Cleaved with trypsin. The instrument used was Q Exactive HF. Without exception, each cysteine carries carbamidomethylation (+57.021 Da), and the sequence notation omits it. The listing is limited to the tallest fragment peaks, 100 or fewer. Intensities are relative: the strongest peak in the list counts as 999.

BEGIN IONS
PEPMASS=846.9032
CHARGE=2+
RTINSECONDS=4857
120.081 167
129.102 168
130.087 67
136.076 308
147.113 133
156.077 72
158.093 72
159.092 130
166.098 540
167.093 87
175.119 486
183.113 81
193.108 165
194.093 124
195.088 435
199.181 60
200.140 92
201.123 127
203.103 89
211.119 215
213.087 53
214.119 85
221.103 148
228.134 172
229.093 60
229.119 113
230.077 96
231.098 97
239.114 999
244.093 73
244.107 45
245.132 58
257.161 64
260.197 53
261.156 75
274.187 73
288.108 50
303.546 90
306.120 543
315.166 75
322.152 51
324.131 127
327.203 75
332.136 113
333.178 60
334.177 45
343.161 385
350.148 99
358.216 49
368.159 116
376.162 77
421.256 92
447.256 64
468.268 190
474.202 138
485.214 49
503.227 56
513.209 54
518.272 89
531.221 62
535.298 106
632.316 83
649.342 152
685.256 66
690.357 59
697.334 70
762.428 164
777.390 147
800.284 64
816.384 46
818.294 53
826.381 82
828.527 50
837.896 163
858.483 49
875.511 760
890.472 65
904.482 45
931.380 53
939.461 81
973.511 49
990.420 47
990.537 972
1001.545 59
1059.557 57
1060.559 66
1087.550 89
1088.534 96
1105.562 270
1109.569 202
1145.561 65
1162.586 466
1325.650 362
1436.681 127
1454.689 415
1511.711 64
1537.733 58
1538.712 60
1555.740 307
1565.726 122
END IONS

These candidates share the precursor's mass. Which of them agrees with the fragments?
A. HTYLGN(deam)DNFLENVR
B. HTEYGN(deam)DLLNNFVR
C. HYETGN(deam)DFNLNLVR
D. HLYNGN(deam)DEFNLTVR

Candidate B. b and y ions matched: 5 for A, 18 for B, 10 for C and 3 for D.

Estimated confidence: 99%
Fragment matches: 239.11 b2, 990.54 y8, 875.51 y7, 175.12 y1, 1162.59 y10, 1454.69 y12, 1325.65 y11, 136.08 Imm-Y, 1555.74 y13, 1105.56 y9, 211.12 a2, 228.13 LN internal, 120.08 Imm-F, 762.43 y6, 837.90 p-H2O++, 649.34 y5, 221.10 b2-H2O, 201.12 DL-CO internal, 1436.68 y12-H2O, 368.16 b3, 229.12 DL internal, 535.30 y4, 350.15 b3-H2O, 231.10 TE internal, 1088.53 y9-NH3, 200.14 LN-CO internal, 421.26 y3, 203.10 TE-CO internal, 1087.55 y9-H2O, 518.27 y4-NH3, 632.32 y5-NH3, 376.16 NNF internal, 274.19 y2, 158.09 y1-NH3, 685.26 b6-H2O, 1145.56 y10-NH3, 800.28 b7-H2O, 257.16 y2-NH3, 531.22 b4, 229.09 NN internal, 1538.71 y13-NH3, 1537.73 y13-H2O, 503.23 a4, 513.21 b4-H2O, 818.29 b7, 931.38 b8, 213.09 TE-H2O internal, 973.51 y8-NH3, 858.48 y7-NH3